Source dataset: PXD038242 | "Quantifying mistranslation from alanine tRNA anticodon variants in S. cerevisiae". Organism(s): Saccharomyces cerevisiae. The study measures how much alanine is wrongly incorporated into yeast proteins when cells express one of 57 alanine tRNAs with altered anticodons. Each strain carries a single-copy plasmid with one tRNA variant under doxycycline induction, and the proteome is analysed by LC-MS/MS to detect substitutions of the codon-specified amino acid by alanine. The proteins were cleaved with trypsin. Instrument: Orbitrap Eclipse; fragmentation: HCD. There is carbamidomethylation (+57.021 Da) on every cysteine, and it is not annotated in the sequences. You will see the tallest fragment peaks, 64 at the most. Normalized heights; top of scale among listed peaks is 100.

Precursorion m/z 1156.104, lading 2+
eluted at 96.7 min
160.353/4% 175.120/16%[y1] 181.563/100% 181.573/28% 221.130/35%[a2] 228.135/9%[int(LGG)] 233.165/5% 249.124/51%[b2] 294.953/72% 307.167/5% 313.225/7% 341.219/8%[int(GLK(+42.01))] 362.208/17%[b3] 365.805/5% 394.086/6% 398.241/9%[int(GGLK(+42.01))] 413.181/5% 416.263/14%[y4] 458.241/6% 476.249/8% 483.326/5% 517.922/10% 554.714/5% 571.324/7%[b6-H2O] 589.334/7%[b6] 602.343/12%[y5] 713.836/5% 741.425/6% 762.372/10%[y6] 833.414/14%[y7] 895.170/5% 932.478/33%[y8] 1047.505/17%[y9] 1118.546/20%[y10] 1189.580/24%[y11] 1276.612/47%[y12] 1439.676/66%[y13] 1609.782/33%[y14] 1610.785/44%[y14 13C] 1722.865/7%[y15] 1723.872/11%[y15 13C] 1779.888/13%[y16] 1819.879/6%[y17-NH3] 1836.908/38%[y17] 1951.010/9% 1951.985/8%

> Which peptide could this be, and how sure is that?
* TFILGGLK(+42.01)YSAADVACWGALR (confidence 0.99)

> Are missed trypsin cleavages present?
Missed cleavages: none.

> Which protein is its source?
Glutamate--tRNA ligase, cytoplasmic (GUS1, P46655), residues 109 to 129.

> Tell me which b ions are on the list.
b2, b3 and b6.